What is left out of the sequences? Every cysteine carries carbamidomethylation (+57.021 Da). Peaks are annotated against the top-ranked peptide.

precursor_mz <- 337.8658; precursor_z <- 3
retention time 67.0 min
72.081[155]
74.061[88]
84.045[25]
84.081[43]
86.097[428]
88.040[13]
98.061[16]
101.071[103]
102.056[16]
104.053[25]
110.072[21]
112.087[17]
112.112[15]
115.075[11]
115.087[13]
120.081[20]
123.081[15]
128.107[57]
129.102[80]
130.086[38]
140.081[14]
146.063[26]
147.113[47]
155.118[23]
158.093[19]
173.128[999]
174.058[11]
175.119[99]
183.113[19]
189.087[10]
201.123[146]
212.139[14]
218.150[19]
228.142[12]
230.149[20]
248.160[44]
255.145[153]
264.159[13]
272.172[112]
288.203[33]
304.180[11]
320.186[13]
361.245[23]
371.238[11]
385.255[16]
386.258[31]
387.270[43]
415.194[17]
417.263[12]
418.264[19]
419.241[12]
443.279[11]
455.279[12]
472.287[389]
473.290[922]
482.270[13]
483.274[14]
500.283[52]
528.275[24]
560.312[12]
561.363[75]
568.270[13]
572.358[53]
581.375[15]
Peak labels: y1 (147.11), y1++ (74.06), y2 (218.15), y5 (581.38), b5 (568.27), y1-H2O (129.10), y1-NH3 (130.09), a2 (201.12), immonium K-NH3 (84.08), immonium L/I (86.10), immonium D (88.04), immonium H (110.07)
Best match: LDTTHLLAK [0.95]
Formula: C45H78N12O14; Error: -0.5 ppm; Intensity explained: 20%; Bond coverage: 4 of 8; Source protein: Epimerase family protein SDR39U1 (Sdr39u1, Q5M8N4); Position in protein: 83-91; Order taken from the database: L1-T4

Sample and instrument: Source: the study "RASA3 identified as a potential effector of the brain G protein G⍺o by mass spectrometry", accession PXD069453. Sample from Mus musculus. Experimental condition: material: whole brain lysate immunoprecipitate; treatment: anti-Gαo IP, GDP; dose: 100 µM nucleotide; extract: gel plug in-gel tryptic digest. Enzyme used for proteolysis: trypsin. Analysis was carried out on Q Exactive Plus.